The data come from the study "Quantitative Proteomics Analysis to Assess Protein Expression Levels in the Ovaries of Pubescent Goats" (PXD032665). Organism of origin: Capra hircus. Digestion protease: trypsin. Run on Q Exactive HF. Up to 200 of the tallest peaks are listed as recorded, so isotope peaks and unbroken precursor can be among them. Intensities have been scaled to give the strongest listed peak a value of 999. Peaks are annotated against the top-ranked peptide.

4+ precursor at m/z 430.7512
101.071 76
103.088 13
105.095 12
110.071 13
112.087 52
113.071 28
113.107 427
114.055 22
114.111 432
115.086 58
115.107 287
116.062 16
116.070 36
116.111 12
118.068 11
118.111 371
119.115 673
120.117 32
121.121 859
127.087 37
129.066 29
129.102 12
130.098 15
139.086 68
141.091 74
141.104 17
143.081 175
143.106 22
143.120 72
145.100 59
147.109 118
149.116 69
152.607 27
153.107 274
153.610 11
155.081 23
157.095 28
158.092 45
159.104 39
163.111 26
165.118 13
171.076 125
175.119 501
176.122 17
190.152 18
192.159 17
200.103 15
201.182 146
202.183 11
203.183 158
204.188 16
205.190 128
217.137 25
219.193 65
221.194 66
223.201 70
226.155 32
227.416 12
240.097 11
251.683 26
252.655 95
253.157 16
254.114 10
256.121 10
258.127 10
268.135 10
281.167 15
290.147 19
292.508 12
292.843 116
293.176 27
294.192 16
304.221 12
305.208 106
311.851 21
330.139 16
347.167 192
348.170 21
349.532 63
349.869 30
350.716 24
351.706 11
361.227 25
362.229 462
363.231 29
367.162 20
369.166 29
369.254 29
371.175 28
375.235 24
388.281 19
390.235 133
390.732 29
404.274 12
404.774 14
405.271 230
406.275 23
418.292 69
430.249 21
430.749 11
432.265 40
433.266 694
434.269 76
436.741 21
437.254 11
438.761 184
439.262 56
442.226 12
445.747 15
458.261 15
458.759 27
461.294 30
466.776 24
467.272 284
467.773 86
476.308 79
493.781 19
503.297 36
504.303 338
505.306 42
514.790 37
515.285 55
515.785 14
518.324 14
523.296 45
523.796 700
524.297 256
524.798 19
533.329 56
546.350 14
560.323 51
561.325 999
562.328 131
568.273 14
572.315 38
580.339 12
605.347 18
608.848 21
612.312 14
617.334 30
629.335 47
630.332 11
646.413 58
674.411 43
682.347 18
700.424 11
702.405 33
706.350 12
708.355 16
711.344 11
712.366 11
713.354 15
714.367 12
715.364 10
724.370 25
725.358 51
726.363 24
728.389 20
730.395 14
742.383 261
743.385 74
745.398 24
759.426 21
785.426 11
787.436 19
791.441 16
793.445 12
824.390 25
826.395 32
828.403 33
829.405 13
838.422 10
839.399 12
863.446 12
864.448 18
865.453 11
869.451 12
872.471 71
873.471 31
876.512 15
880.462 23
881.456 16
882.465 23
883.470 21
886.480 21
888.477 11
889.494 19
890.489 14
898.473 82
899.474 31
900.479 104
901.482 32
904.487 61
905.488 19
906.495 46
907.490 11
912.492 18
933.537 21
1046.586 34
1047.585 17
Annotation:
mz,ion
101.071,int(AG-28)
112.087,immonium R-17
113.107,tag reporter
114.111,tag reporter
115.086,int(AA-28)
115.107,tag reporter
116.111,tag reporter
118.111,tag reporter
119.115,tag reporter
120.117,tag reporter
121.121,tag reporter
127.087,int(GP-28)
129.066,int(AG)
143.081,int(AA)
155.081,int(GP)
158.092,y1-17
171.076,int(P(+15.99)G)
175.119,y1
176.122,y1 isotope
200.103,int(AAG)
290.147,y2
292.843,y5^3
293.176,y5^3 isotope
311.851,y6^3
330.139,y3-17
347.167,y3
348.170,y3 isotope
349.532,y7^3
349.869,y7^3 isotope
362.229,b1
363.231,b1 isotope
390.235,y4^2
405.271,a2
406.275,a2 isotope
430.749,prec^4
433.266,b2
434.269,b2 isotope
438.761,y5^2
439.262,y5^2 isotope
458.261,y6-18^2
458.759,y6-17^2
467.272,y6^2
467.773,y6^2 isotope
476.308,a3
504.303,b3
505.306,b3 isotope
514.790,y7-18^2
515.285,y7-17^2
515.785,y7-17^2 isotope
523.796,y7^2
524.297,y7^2 isotope
524.798,y7^2 2nd isotope
533.329,a4
561.325,b4
562.328,b4 isotope
580.339,y8^2
608.848,y9^2
646.413,a5
674.411,b5
700.424,int(P(+15.99)GPK(+304.21))
702.405,int(PK(+304.21)GD)
872.471,int(P(+15.99)GPK(+304.21)GD)
873.471,int(P(+15.99)GPK(+304.21)GD) isotope
876.512,y5
933.537,y6
1046.586,y7
1047.585,y7 isotope
Ranking: {"(+304.21)-GAAGLP(+15.99)GPK(+304.21)GDR": 0.90}
PTMs: an iTRAQ 8-plex tag on the N-terminus, oxidation on P6 and an iTRAQ 8-plex tag on K9
Calculated mass: 1718.9889 Da
Mass error: -7.7 ppm
Bond coverage: 11 of 11
Measured neutral mass: 1718.976 Da